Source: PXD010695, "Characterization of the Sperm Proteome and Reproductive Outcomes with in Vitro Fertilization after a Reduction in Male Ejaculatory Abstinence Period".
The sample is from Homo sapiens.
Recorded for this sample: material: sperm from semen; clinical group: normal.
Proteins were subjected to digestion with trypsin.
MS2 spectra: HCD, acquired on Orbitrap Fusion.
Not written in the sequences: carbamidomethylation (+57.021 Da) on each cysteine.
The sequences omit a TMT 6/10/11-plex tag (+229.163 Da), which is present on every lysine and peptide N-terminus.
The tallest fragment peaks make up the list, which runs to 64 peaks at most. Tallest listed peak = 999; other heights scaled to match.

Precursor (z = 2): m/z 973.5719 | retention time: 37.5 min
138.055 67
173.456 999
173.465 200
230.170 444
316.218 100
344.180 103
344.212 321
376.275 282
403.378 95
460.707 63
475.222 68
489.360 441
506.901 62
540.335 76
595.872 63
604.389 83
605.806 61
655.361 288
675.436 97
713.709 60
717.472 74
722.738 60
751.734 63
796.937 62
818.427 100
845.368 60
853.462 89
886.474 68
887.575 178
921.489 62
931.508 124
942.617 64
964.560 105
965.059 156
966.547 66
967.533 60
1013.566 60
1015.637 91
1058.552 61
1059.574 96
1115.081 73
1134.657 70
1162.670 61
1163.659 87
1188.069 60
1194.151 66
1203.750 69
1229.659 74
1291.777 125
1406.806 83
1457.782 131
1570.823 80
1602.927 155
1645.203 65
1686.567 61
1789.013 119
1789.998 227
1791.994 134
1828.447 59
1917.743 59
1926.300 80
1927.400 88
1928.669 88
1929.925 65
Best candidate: NPVDYIQGLLDLK
Probability correct: 99%
Mods: only the fixed ones; Elemental formula: C84[13C]8H150N18[15N]2O25; Calculated mass: 1945.1290 Da; Matched intensity: 46%; Cleavages seen: 10 of 12; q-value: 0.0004; From protein: Cullin-3 (CUL3, Q13618); Protein's organism: Homo sapiens
Peak assignments:
  230.170 tag ion
  316.218 a(1)
  344.212 b(1)
  376.275 y(1)
  475.222 internal PVDY
  489.360 y(2)
  540.335 b(3)
  604.389 y(3)
  655.361 b(4)
  717.472 y(4)
  818.427 b(5)
  887.575 y(6)
  931.508 b(6)
  964.560 precursor-H2O^2
  965.059 precursor-NH3^2
  1015.637 y(7)
  1059.574 b(7)
  1229.659 b(9)
  1291.777 y(9)
  1406.806 y(10)
  1457.782 b(11)
  1602.927 y(12)